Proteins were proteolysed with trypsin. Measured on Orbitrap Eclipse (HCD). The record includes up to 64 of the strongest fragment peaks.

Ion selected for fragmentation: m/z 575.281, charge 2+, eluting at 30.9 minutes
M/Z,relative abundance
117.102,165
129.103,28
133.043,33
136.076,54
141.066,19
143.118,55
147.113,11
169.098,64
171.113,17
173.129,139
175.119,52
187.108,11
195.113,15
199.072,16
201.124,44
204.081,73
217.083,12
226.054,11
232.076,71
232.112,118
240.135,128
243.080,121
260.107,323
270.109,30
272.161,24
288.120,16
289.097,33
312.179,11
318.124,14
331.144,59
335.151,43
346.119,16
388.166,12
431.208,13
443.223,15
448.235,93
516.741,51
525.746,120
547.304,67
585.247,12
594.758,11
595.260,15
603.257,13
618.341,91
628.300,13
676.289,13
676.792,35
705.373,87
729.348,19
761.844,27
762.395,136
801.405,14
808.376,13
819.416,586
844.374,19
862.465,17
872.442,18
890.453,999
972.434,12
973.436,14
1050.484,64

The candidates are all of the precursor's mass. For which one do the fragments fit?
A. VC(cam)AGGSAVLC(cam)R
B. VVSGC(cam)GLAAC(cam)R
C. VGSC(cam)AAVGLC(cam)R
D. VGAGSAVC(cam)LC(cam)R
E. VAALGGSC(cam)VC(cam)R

(A)
Number of matched b and y ions: 15 for A, 4 for B, 5 for C, 6 for D and 5 for E.

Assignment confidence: near certain, 99%
Fragment annotation: immonium C(cam) (133.043), int(AV-CO) (143.118), int(AV) (171.113), y1 (175.119), int(C(cam)A-CO) (204.081), int(C(cam)A) (232.076), a2 (232.112), b2 (260.107), int(C(cam)AG) (289.097), y2-NH3 (318.124), b3 (331.144), y2 (335.151), int(C(cam)AGG) (346.119), b4 (388.166), y3-NH3 (431.208), y3 (448.235), y10-H2O++ (516.741), y10++ (525.746), y4 (547.304), b7-H2O (585.247), b7 (603.257), y5 (618.341), y6 (705.373), y7 (762.395), y8-H2O (801.405), y8 (819.416), y9-H2O (872.442), y9 (890.453), y10 (1050.484)
Looks chimeric with: TVAVYSEQDTGQMHR [z=3] - b2 (201.124), b3 (272.161), y2 (312.179), y3 (443.223), y5 (628.300), y6 (729.348), y7 (844.374), y8 (972.434)